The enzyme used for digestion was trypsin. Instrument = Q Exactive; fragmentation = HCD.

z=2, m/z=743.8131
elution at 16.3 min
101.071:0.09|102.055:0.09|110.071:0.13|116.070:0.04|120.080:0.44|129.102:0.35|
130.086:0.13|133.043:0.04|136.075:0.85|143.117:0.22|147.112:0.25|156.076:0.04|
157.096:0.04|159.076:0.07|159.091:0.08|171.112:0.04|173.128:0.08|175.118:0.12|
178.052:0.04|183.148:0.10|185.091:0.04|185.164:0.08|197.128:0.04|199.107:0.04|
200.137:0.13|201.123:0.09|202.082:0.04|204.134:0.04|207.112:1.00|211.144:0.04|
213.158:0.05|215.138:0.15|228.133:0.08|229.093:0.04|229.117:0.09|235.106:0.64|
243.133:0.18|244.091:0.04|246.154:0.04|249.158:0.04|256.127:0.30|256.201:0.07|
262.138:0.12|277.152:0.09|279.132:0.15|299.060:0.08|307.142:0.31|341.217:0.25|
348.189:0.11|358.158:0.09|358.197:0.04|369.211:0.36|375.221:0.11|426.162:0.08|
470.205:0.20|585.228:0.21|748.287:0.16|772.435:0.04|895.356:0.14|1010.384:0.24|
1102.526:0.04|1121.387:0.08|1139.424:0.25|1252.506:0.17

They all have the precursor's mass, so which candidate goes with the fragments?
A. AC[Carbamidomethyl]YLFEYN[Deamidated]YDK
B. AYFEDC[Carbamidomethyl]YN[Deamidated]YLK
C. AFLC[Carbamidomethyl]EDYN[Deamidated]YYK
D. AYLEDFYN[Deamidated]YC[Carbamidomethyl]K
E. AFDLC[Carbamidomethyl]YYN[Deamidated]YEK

Choice D (AYLEDFYN[Deamidated]YC[Carbamidomethyl]K). Count the b and y ions that match: 2 for A, 3 for B, 1 for C, 11 for D and 1 for E.

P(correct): 99%
Peak assignments: a2 at 207.11, imm Y at 136.08, b2 at 235.11, imm F at 120.08, y1-H2O at 129.10, y2 at 307.14, y1 at 147.11, y8 at 1139.42, y7 at 1010.38, y4 at 585.23, y3 at 470.21, int(LE) at 243.13, y9 at 1252.51, y5 at 748.29, int(LE-CO) at 215.14, y6 at 895.36, y1-NH3 at 130.09, b3 at 348.19, int(LED) at 358.16, int(YL) at 277.15, imm E at 102.06, int(DFY) at 426.16, int(YL-CO) at 249.16, imm C(cam) at 133.04